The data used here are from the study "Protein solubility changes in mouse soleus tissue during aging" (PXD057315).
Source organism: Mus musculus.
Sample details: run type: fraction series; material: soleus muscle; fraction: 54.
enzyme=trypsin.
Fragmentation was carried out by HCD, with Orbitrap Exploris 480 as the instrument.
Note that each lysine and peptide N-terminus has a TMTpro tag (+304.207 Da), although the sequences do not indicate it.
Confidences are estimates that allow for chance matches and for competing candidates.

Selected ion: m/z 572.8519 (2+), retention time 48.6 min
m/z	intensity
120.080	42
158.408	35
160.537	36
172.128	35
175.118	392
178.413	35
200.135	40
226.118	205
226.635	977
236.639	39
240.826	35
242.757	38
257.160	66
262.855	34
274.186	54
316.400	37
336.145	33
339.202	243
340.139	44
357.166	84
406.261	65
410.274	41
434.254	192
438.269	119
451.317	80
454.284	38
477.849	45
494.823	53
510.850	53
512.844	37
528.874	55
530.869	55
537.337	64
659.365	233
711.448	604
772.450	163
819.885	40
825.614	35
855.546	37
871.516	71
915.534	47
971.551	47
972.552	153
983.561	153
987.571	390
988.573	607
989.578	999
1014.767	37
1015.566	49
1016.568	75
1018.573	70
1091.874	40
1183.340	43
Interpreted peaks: y1 175.118, y2-NH3 257.160, y2 274.186, internal PQL 339.202, a1 406.261, b1 434.254, internal PQLV 438.269, internal PQLVV 537.337, b3 659.365, y6 711.448, b4 772.450, b5 871.516
Call: EPQLVVR
Certainty: 90%
Formula: C45[13C]7H90N12[15N]2O14 | Theoretical neutral mass: 1143.6936 Da | Precursor mass error: -3.8 ppm | Protein: Alpha-ketoglutarate-dependent dioxygenase alkB homolog 3 (Alkbh3, Q8K1E6) | Position in protein: 58-64 | Species: Mus musculus | Stretches of unproven order: P2-Q3